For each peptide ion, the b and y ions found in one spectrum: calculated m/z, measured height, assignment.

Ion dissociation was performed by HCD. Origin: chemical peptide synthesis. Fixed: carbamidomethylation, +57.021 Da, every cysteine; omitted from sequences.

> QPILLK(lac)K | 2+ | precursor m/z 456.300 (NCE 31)
147.1128, 19% = y(1) / 226.1186, 15% = b(2) / 339.2027, 5% = b(3) / 343.7442, 1% = y(5)²⁺ / 347.2289, 25% = y(2) / 392.2706, 100% = y(6)²⁺ / 452.2867, 4% = b(4) / 460.3130, 30% = y(3) / 565.3708, 1% = b(5) / 573.3970, 63% = y(4)
686.4811, 42% = y(5) / 765.4869, 1% = b(6) / 783.5339, 16% = y(6)

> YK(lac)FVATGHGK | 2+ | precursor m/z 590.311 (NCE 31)
147.1128, 100% = y(1) / 204.1343, 2% = y(2) / 341.1932, 6% = y(3) / 364.1867, 9% = b(2) / 398.2146, 1% = y(4) / 499.2623, 2% = y(5) / 511.2551, 2% = b(3) / 570.2994, 3% = y(6) / 669.3679, 7% = y(7) / 782.4083, 1% = b(6)
816.4363, 7% = y(8)

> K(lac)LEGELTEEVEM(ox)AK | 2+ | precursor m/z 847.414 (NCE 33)
147.1128, 58% = y(1) / 218.1499, 13% = y(2) / 314.2074, 100% = b(2) / 365.1853, 37% = y(3) / 443.2500, 95% = b(3) / 494.2279, 49% = y(4) / 593.2963, 44% = y(5) / 722.3389, 30% = y(6) / 851.3815, 37% = y(7) / 952.4292, 57% = y(8)
1065.5133, 49% = y(9) / 1194.5558, 16% = y(10) / 1251.5773, 64% = y(11) / 1380.6199, 64% = y(12)

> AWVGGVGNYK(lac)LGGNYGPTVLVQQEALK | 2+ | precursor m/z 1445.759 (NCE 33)
147.1128, 21% = y(1) / 258.1237, 62% = b(2) / 331.2340, 32% = y(3) / 460.2766, 22% = y(4) / 471.2350, 20% = b(5) / 570.3035, 18% = b(6) / 588.3351, 51% = y(5) / 716.3937, 74% = y(6) / 815.4622, 76% = y(7) / 928.5462, 86% = y(8)
1027.6146, 23% = y(9) / 1225.7151, 45% = y(11) / 1282.7366, 100% = y(12) / 1445.7998, 52% = y(13) / 1673.8857, 82% = y(16) / 1786.9697, 30% = y(17)

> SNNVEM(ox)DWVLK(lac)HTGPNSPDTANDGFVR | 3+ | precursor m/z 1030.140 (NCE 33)
175.1190, 40% = y(1) / 202.0822, 97% = b(2) / 316.1252, 65% = b(3) / 415.1936, 17% = b(4) / 478.2773, 94% = y(4) / 544.2361, 8% = b(5) / 593.3042, 8% = y(5) / 695.3233, 8% = y(13)²⁺ / 707.3471, 14% = y(6) / 723.8340, 11% = y(14)²⁺
778.3842, 17% = y(7) / 842.8873, 24% = y(16)²⁺ / 879.4319, 60% = y(8) / 942.9454, 15% = y(17)²⁺ / 994.4589, 15% = y(9) / 1049.0216, 22% = y(19)²⁺ / 1091.5116, 100% = y(10) / 1142.0613, 10% = y(20)²⁺ / 1178.5437, 33% = y(11) / 1199.5747, 22% = y(21)²⁺
1389.6393, 34% = y(13) / 1446.6608, 66% = y(14) / 1547.7085, 38% = y(15) / 1684.7673, 20% = y(16)